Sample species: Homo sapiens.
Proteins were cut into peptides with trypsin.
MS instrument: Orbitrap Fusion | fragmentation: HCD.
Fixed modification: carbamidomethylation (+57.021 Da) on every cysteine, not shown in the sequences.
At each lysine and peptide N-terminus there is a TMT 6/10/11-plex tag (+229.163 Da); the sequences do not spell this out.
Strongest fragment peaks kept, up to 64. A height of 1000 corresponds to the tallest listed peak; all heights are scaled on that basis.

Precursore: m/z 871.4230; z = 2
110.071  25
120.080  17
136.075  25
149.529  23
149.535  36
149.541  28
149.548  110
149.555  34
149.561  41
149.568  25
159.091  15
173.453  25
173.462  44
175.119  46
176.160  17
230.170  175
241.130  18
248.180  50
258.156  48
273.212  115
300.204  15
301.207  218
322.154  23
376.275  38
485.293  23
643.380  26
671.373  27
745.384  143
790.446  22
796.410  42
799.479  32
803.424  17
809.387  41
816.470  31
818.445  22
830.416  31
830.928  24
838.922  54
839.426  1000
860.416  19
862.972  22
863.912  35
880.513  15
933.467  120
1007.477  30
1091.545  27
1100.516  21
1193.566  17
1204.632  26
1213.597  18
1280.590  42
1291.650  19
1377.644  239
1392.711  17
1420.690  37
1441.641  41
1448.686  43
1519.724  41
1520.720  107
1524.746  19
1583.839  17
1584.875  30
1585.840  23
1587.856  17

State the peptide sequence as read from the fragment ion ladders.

The precursor m/z of 871.4230 at charge 2+ translates to a neutral mass of 1740.831 Da.

For the y series, read from the C-terminus and start from water plus a proton (19.018):
y1 175.119: +156.101 = R
y2 322.154: +147.035 = M(+15.99)
y? 809.387: +487.233 = a gap, not read here
y? 1441.641: +632.254 = a gap, not read here
The gap from the last y ion to the whole peptide (MH+) is 300.20, which corresponds to A with the terminal +229.16

In the b series, reading runs from the N-terminus and begins at a proton (1.007):
b1 301.207: +300.200 = A with the terminal +229.16
b3 485.293: +184.086 = a mass that would fit P + S
b4 671.373: +186.080 = W
b5 818.445: +147.072 = F
b6 933.467: +115.022 = D
b8 1091.545: +158.078 = a mass that would fit A + S, or G + T
b9 1204.632: +113.087 = L/I
b10 1291.650: +87.018 = S
b11 1420.690: +129.040 = E
The gap from the last b ion to the whole peptide (MH+, less water) is 303.14, which corresponds to a mass that would fit M(+15.99) + R

These steps get as far as A[gap 184.086]WFD[gap 158.078]LSEM[+15.9949]R, leaving the gaps open. L stands for leucine or isoleucine, which have the same mass.

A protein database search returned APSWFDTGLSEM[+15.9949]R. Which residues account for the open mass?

184.086 Da is PS, whose residues add up to 184.085.
158.078 Da is TG, whose residues add up to 158.069.
Its calculated mass is 1740.834 Da, and the precursor gives 1740.831.

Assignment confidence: very strong
Assignments: 175.119 (y1), 322.154 (y2), 809.387 (y7), 1441.641 (y12), 301.207 (b1), 485.293 (b3), 671.373 (b4), 818.445 (b5), 933.467 (b6), 1091.545 (b8), 1204.632 (b9), 1291.650 (b10), 1420.690 (b11), 258.156 (y2-CH4SO), 745.384 (y7-CH4SO), 860.416 (y8-CH4SO), 1007.477 (y9-CH4SO), 1193.566 (y10-CH4SO), 1280.590 (y11-CH4SO), 1377.644 (y12-CH4SO), 273.212 (a1), 643.380 (a4), 790.446 (a5), 839.426 (prec-CH4SO++), 120.080 (immonium F), 159.091 (immonium W), 230.170 (intact tag)